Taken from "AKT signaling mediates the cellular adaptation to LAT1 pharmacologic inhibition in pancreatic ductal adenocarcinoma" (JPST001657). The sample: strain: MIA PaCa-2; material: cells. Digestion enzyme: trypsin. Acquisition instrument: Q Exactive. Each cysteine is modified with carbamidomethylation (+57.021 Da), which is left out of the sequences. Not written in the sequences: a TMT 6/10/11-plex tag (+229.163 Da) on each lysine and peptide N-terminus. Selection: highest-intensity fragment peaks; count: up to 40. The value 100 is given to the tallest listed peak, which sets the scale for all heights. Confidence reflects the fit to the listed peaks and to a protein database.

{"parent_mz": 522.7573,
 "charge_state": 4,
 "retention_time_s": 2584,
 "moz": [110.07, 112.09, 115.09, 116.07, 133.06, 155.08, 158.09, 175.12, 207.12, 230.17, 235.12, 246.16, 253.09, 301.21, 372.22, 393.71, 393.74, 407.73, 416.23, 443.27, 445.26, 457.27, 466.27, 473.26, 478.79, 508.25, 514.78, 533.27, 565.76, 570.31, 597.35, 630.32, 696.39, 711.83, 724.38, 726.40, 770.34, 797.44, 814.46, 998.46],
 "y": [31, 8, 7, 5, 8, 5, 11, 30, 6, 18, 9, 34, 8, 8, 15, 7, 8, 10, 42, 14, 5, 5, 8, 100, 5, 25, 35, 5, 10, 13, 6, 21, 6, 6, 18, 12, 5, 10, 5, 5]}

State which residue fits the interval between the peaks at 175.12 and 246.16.
A residue mass of 71.04, that of alanine (A), matches the observed gap of 71.04.

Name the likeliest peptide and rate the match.
ADGPPGPHDGGDRPSAEAR (confident, 99%)

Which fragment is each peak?
110.07,immonium H
112.09,immonium R-17
155.08,GP internal
158.09,y1-17
175.12,y1
207.12,PH-28 internal
230.17,tag ion
235.12,PH internal
246.16,y2
253.09,HD internal
301.21,b1
393.71,y7^2
416.23,b2
445.26,a3
473.26,b3
508.25,y10^2
533.27,y5
565.76,y11^2
570.31,b4
630.32,y6
696.39,a6
724.38,b6
998.46,y10-17

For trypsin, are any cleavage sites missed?
Zero.

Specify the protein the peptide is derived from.
TBC1 domain family member 10B (TBC1D10B, Q4KMP7), residues 785 to 803.